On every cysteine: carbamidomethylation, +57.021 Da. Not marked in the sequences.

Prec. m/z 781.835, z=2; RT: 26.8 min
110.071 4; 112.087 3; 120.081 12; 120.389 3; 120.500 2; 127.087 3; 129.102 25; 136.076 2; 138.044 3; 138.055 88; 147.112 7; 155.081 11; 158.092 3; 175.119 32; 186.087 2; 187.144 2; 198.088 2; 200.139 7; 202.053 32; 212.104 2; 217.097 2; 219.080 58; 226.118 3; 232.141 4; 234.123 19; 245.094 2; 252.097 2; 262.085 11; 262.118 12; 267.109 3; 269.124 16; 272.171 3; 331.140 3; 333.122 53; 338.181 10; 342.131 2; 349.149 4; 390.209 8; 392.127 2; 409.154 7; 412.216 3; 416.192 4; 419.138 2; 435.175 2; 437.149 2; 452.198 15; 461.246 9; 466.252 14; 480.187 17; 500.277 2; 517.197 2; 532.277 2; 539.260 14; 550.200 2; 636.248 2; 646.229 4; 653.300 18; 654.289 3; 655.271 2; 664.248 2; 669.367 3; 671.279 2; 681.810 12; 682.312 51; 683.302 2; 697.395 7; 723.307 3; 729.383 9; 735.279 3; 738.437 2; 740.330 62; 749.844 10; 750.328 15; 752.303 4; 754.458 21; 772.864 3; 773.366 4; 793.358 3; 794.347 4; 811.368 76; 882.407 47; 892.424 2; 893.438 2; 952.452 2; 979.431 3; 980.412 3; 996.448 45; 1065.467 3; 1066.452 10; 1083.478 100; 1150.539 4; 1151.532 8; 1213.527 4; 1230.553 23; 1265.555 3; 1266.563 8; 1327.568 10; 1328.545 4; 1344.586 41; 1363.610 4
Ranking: {"AM[Oxidation]NFSNAASNSNYR": 0.99}
Mods: oxidation on M2
Elemental formula: C63H95N21O24S
Calculated mass: 1561.6580 Da
Intensity explained: 63%
Bonds covered: 11 of 13
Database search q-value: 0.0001
Species: Moorella thermoacetica
Measured neutral mass: 1561.655 Da
Order taken from the database: A1-M2, S11-N12
Annotated peaks: immonium R-NH3 at 112.09; immonium F at 120.08; immonium Y at 136.08; b2-CH4SO at 155.08; y1-NH3 at 158.09; y1 at 175.12; int NA at 186.09; b2 at 219.08; int NF-CO at 234.12; int M[Oxidation]N at 262.09; int NF at 262.12; b3-CH4SO at 269.12; int NFS-H2O at 331.14; b3 at 333.12; y2 at 338.18; int NFS at 349.15; int M[Oxidation]NF at 409.15; b4-CH4SO at 416.19; a4 at 452.20; b4 at 480.19; y4 at 539.26; b5-NH3 at 550.20; y5 at 653.30; y6-NH3 at 723.31; b7-NH3 at 735.28; y6 at 740.33; b7 at 752.30; y7-H2O at 793.36; y7-NH3 at 794.35; y7 at 811.37; y8 at 882.41; y9-NH3 at 979.43; y9 at 996.45; y10-H2O at 1065.47; y10-NH3 at 1066.45; y10 at 1083.48; y11-NH3 at 1213.53; y11 at 1230.55; y12-NH3 at 1327.57; y12 at 1344.59

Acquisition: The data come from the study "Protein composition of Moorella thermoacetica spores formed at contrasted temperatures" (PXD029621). Organism(s): Moorella thermoacetica ATCC 39073. The sample: strain: ATCC 39073; material: spores; treatment: sporulation at 55 °C; medium: meat liver agar; extract: total spore protein extract. Digestion was done with trypsin. Fragmentation: HCD; instrument: Exactive Plus.